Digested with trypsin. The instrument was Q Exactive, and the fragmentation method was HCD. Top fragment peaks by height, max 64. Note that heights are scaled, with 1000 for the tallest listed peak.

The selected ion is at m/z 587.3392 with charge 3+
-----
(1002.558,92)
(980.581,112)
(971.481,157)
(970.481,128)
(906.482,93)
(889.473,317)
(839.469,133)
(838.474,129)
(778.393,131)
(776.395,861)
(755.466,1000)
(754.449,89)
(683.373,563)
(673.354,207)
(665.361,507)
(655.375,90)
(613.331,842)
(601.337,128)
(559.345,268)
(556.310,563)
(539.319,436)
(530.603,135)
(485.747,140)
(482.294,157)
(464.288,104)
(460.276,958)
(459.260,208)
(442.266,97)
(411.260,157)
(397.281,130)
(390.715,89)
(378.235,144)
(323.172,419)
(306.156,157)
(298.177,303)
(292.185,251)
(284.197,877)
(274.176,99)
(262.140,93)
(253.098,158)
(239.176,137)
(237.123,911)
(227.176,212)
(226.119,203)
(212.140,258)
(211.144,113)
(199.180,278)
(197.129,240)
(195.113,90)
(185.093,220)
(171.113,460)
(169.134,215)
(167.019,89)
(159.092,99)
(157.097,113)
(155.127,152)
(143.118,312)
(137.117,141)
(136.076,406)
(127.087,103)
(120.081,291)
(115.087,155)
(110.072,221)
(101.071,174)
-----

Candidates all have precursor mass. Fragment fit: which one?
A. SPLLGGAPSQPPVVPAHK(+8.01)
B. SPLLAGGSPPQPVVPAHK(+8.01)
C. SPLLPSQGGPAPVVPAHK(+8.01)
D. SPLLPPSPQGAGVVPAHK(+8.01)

B, which is SPLLAGGSPPQPVVPAHK(+8.01). Matching the b and y ions to the spectrum gives 10 for A, 14 for B, 10 for C and 7 for D.

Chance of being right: 0.98
Fragment ions: 155.127: y1, 292.185: y2, 460.276: y4, 559.345: y5, 755.466: y7, 378.235: y7²⁺, 442.266: y8²⁺, 980.581: y9, 185.093: b2, 298.177: b3, 411.260: b4, 482.294: b5, 539.319: b6, 683.373: b8, 137.117: y1-H2O, 274.176: y2-H2O, 464.288: b5-H2O, 665.361: b8-H2O, 157.097: a2, 655.375: a8, 306.156: PAH internal, 323.172: PPQ internal, 101.071: Imm-Q, 110.072: Imm-H